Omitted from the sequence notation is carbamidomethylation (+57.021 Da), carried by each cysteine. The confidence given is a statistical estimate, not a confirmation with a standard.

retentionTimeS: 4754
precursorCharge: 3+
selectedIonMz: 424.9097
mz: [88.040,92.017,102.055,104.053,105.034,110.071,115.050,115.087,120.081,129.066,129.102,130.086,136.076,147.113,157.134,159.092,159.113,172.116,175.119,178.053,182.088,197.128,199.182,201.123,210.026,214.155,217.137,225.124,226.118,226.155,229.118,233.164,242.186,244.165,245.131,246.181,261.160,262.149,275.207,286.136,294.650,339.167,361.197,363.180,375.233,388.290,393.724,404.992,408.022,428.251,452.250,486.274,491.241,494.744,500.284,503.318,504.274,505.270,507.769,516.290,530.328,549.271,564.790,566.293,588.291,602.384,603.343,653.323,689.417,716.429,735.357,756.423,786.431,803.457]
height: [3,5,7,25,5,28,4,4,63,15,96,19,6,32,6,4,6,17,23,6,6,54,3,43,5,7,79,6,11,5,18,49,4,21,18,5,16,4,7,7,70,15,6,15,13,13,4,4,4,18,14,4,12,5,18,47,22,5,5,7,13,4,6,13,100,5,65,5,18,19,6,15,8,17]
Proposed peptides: {"QIDLNSVDLKK": "confident"}
Modified residues: none; Formula: C55H97N15O19; Theoretical neutral mass: 1271.7085 Da; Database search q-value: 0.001; Protein match: Mesencephalic astrocyte-derived neurotrophic factor homolog (Manf, Q9XZ63); Position in protein: 121-131; Species: Drosophila melanogaster; Measured neutral mass: 1271.707 Da; Residues the ladder does not order: Q1-I2, D3-L4
Annotation:
y1-18: 129.102
y4: 503.318
y1: 147.113
y1-17: 130.086
y6: 689.417
y7: 803.457
b3-18: 339.167
b4-18: 452.250
y3: 388.290
b5-18: 566.293
y7-17: 786.431
a2: 214.155
y2: 275.207
y9(2+): 516.290
b2-17: 225.124
y5: 602.384
b6-18: 653.323
y7-17(2+): 393.724
imm. D: 88.040

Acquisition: Sample from Drosophila melanogaster. Conditions of this sample: material: whole larvae lysate; extract: anti-Myc immunoprecipitation. The digestion used trypsin. Source instrument: Q Exactive.